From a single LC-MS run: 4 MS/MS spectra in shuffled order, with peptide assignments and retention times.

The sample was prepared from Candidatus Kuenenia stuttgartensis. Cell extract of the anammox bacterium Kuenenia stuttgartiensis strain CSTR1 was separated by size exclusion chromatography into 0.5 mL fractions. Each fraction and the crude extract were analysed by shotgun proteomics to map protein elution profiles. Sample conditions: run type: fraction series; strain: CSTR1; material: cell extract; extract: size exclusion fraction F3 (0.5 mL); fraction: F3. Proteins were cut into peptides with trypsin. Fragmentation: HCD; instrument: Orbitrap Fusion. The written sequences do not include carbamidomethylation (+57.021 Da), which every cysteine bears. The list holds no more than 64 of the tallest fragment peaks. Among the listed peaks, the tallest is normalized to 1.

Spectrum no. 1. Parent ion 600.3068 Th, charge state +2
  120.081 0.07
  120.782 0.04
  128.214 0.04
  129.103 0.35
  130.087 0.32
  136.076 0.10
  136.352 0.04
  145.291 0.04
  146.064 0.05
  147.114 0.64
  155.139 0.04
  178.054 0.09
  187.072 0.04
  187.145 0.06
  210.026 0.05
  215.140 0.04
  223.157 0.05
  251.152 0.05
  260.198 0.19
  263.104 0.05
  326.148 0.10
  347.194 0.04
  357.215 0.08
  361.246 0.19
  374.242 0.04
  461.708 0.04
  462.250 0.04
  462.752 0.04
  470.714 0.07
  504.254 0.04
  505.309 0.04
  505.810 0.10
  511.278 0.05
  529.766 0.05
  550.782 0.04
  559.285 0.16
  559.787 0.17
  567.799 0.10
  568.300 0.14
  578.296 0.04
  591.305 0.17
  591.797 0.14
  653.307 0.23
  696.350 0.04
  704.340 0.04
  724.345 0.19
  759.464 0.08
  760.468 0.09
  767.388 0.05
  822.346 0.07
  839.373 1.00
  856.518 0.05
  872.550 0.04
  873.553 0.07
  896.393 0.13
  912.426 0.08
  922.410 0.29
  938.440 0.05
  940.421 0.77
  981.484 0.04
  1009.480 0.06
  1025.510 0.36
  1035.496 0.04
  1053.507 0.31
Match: REFGYADTIK
Probability: 99%
Peak annotations: {"imm(F)": 120.08, "y1-H2O": 129.10, "y1-NH3": 130.09, "imm(Y)": 136.08, "y1": 147.11, "internal AD": 187.07, "internal TI-CO": 187.15, "internal TI": 215.14, "y2": 260.20, "y3": 361.25, "b8-H2O++": 461.71, "b8++": 470.71, "parent-H2O++": 591.31, "parent-NH3++": 591.80, "b5": 653.31, "a6": 696.35, "b6": 724.35, "b7-NH3": 822.35, "b7": 839.37, "a8": 912.43, "b8-H2O": 922.41, "b8": 940.42, "a9": 1025.51, "b9-H2O": 1035.50, "b9": 1053.51}
Recorded at 19.0 min

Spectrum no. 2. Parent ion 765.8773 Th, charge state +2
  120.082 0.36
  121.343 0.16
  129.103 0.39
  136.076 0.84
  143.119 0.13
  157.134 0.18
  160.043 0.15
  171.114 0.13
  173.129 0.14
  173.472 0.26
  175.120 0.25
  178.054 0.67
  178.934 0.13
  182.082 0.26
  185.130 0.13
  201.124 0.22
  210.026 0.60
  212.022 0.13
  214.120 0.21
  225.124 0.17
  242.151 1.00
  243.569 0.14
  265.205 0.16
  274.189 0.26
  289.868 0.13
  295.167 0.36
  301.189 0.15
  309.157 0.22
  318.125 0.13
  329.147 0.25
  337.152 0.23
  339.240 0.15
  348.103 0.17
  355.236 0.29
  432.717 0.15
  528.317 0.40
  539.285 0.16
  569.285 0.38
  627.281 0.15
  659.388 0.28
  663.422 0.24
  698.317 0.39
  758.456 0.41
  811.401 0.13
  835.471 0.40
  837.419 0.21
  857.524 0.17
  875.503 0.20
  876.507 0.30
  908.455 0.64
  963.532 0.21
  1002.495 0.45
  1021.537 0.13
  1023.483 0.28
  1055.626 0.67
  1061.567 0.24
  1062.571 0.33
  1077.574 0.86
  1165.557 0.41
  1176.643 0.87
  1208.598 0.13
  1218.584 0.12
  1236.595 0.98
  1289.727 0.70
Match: VNDPLKYDGYAIY
Probability: 99%
Peak annotations: {"imm(Y)": 136.08, "y1": 182.08, "b2": 214.12, "y2": 295.17, "b3": 329.15, "internal PLK": 339.24, "b5": 539.29, "b9": 1002.50, "b10": 1165.56, "a11": 1208.60, "b11-H2O": 1218.58, "b11": 1236.60}
Recorded at 27.6 min

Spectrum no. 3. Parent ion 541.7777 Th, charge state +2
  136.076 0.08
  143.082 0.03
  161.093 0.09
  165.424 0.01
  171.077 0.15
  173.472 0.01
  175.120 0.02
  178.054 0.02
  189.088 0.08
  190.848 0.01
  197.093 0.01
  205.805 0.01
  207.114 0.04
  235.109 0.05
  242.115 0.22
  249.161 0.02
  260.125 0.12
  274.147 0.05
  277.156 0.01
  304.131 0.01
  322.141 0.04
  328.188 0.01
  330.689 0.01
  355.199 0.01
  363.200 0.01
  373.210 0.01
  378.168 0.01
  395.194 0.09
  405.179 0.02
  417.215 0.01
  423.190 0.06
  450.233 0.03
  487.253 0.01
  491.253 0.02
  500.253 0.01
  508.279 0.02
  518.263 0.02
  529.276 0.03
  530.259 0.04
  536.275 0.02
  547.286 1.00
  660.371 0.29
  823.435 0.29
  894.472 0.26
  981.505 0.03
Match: TSAYLPSSTR
Probability: 99%
Peak annotations: {"imm(Y)": 136.08, "a2": 161.09, "b2-H2O": 171.08, "y1": 175.12, "b2": 189.09, "internal AY-CO": 207.11, "internal AY": 235.11, "b3-H2O": 242.12, "internal YL-CO": 249.16, "b3": 260.13, "y5++": 274.15, "internal YL": 277.16, "internal SAY-H2O": 304.13, "internal SAY": 322.14, "y6++": 330.69, "y3": 363.20, "a4": 395.19, "b4-H2O": 405.18, "b4": 423.19, "y4": 450.23, "y9++": 491.25, "a5": 508.28, "b5-H2O": 518.26, "y5-H2O": 529.28, "y5-NH3": 530.26, "b5": 536.28, "y5": 547.29, "y6": 660.37, "y7": 823.44, "y8": 894.47, "y9": 981.51}
Recorded at 16.6 min

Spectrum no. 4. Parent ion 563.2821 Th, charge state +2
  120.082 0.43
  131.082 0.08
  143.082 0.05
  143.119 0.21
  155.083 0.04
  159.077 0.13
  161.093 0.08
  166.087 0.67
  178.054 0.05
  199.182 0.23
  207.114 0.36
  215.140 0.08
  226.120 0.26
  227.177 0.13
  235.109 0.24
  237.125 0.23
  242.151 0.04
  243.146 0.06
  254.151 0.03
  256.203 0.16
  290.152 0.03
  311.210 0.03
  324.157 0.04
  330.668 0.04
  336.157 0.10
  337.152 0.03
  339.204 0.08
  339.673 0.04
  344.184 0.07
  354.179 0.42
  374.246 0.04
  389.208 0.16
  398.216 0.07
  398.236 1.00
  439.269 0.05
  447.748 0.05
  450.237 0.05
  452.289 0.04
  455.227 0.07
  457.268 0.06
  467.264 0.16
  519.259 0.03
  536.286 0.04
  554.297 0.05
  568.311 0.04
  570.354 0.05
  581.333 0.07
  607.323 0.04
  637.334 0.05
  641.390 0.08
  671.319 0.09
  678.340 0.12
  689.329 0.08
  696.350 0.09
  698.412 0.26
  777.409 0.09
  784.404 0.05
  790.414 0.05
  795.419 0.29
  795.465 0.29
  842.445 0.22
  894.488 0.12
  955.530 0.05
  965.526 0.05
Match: SFTPQQISAF
Probability: 99%
Peak annotations: {"imm(F)": 120.08, "y1": 166.09, "a2": 207.11, "b2": 235.11, "y2": 237.13, "y3": 324.16, "b3": 336.16, "internal PQQ": 354.18, "internal TPQQ": 455.23, "internal PQQI": 467.26, "internal PQQIS": 554.30, "b6-H2O": 671.32, "b6": 689.33, "b7-H2O": 784.40, "y7": 790.41}
Recorded at 29.1 min